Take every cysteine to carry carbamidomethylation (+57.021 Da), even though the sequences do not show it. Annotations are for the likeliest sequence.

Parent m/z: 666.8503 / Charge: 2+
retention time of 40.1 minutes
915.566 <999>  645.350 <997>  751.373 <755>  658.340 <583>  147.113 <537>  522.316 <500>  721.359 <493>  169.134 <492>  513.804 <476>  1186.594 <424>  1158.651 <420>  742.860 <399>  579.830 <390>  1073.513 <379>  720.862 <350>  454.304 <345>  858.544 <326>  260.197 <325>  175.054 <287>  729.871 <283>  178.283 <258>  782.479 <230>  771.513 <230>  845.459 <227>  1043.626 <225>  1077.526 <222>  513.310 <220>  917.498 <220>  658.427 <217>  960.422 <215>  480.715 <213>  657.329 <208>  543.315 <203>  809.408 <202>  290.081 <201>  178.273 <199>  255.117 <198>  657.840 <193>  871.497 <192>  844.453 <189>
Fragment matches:
- y1, 147.113
- y2, 260.197
- y5, 658.427
- y6, 771.513
- y7, 858.544
- y8, 915.566
- y9, 1043.626
- y9^2, 522.316
- y10, 1158.651
- y10^2, 579.830
- b1, 175.054
- b2, 290.081
- b8, 960.422
- b8^2, 480.715
- b9, 1073.513
- b10, 1186.594
- y9-18^2, 513.310
- y9-17^2, 513.804
- precursor-17^2, 658.340
Shortlist:
#1 (+43.01)-MDQGSIERILK, 0.85
#2 something else, 0.15
PTMs: carbamylation on the N-terminus | Share of listed intensity explained: 51% | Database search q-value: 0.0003 | Observed mass: 1331.686 Da | Residues whose order the peaks leave open: E7-R8

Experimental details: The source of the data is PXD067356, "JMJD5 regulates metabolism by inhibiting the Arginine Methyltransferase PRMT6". Species listed for the study: Homo sapiens and Mus musculus. Sample details: genotype: JMJD5 catalytically dead mutant. Peptides were produced with trypsin as the protease. The peptide ions were fragmented by HCD; the mass spectrometer was Orbitrap Fusion Lumos.